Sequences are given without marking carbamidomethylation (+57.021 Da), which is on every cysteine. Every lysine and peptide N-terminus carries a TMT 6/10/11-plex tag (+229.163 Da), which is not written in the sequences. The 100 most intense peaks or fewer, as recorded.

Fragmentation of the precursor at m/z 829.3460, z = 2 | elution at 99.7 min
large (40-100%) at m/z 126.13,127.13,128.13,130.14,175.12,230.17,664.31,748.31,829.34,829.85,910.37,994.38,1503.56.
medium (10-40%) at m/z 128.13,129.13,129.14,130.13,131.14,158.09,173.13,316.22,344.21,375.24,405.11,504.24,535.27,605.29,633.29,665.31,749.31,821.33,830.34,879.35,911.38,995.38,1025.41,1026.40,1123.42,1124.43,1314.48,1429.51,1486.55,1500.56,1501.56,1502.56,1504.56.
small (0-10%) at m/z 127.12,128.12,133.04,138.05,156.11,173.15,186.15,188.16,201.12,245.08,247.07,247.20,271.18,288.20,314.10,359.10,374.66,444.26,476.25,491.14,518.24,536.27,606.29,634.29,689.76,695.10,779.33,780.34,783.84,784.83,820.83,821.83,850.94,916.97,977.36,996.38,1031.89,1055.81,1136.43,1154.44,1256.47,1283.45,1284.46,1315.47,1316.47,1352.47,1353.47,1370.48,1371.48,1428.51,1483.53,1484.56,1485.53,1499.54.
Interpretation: NCEDMDECSIR (very high, 99%)
PTMs: only the fixed ones
Formula: C60[13C]4H105N18[15N]O26S3
Matched intensity: 82%
Cleavages seen: 10 of 10
Source protein: Fibrillin-1 (FBN1, P35555)
Species: Homo sapiens
Measured neutral mass: 1656.677 Da
Residues the ladder does not order: none
What each peak is: 126.13: reporter | 127.12: reporter | 127.13: reporter | 128.12: reporter | 128.13: reporter | 128.13: reporter | 129.13: reporter | 129.14: reporter | 130.13: reporter | 130.14: reporter | 131.14: reporter | 133.04: Imm-C(cam) | 158.09: y1-NH3 | 173.13: internal-SI-CO | 175.12: y1 | 201.12: internal-SI | 230.17: whole tag | 245.08: internal-ED | 247.07: internal-DM | 271.18: y2-NH3 | 288.20: y2 | 316.22: a1 | 344.21: b1 | 375.24: y3 | 405.11: internal-CED | 476.25: a2 | 491.14: internal-EDMD | 504.24: b2 | 518.24: y4-NH3 | 535.27: y4 | 536.27: y4+i | 605.29: a3 | 606.29: a3+i | 633.29: b3 | 634.29: b3+i | 664.31: y5 | 665.31: y5+i | 748.31: b4 | 749.31: b4+i | 779.33: y6 | 820.83: precursor-NH3^2 | 829.34: precursor^2 | 829.85: precursor^2+i | 830.34: precursor^2+2i | 879.35: b5 | 910.37: y7 | 911.38: y7+i | 977.36: b6-NH3 | 994.38: b6 | 995.38: b6+i | 996.38: b6+2i | 1025.41: y8 | 1026.40: y8+i | 1123.42: b7 | 1124.43: b7+i | 1136.43: y9-H2O | 1154.44: y9 | 1283.45: b8 | 1284.46: b8+i | 1314.48: y10 | 1315.47: y10+i | 1316.47: y10+2i | 1352.47: b9-H2O | 1353.47: b9-H2O+i | 1370.48: b9 | 1371.48: b9+i

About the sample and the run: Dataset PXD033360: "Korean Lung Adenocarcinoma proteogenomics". Source organism: Homo sapiens. Conditions of this sample: material: lung tissue; clinical group: never-smoker lung adenocarcinoma without EGFR or ALK alteration; extract: tryptic peptides, high-pH reversed-phase fraction, global proteome; fraction: 19. Protein cleavage by trypsin. The measurements used Q Exactive as the mass spectrometer and HCD for fragmentation.